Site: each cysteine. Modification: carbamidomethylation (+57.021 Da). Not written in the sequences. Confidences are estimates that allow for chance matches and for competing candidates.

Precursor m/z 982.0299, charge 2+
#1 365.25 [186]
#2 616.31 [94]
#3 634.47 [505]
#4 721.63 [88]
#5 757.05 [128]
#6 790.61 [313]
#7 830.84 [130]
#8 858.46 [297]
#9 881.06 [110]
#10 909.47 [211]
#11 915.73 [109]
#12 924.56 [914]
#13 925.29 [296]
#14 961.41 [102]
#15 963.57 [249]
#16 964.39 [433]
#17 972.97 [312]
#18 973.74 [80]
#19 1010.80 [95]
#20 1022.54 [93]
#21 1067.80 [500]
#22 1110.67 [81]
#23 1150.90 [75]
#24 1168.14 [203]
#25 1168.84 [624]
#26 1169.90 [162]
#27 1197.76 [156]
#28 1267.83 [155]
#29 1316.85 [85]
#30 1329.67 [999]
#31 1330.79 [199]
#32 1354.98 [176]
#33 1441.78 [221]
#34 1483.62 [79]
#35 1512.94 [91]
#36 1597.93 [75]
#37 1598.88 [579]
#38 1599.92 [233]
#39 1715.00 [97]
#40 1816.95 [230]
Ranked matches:
1. DSTFASSVTGTLR[+6.0201]PGDLVK[+6.0201] [99%]
Mods: a heavy SILAC label on R13 and a heavy SILAC label on K19; Theoretical neutral mass: 1962.0461 Da; Error: -0.4 ppm; Matched intensity: 71%; Bond coverage: 14 of 18; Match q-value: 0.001; Organism: Saccharomyces cerevisiae; Observed mass: 1962.045 Da; Order not fixed by the main ion series: L12-R13, P14-G15, L17-K19
Peak annotations: 365.25 = y3, 616.31 = y6-H2O, 634.47 = y6, 721.63 = y14^2, 757.05 = y15^2, 830.84 = y16^2, 881.06 = y17^2, 909.47 = y8, 915.73 = y18-H2O^2, 924.56 = y18^2, 972.97 = parent-H2O^2, 1010.80 = y9, 1067.80 = y10, 1150.90 = y11-H2O, 1168.84 = y11, 1169.90 = y11 iso1, 1267.83 = y12, 1329.67 = b13, 1330.79 = b13 iso1, 1354.98 = y13, 1441.78 = y14, 1483.62 = b15, 1512.94 = y15, 1598.88 = b16, 1599.92 = b16 iso1

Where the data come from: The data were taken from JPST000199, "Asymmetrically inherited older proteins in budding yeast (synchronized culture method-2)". The analysed material came from Saccharomyces cerevisiae. Experimental condition: run type: fraction series; material: daughter cells; time: one synchronized cell cycle from virgin G1 cells; fraction: 11. The proteins underwent trypsin digestion. Analysis was carried out on LTQ Orbitrap. MS2 resolution: low (0.5 m/z tolerance).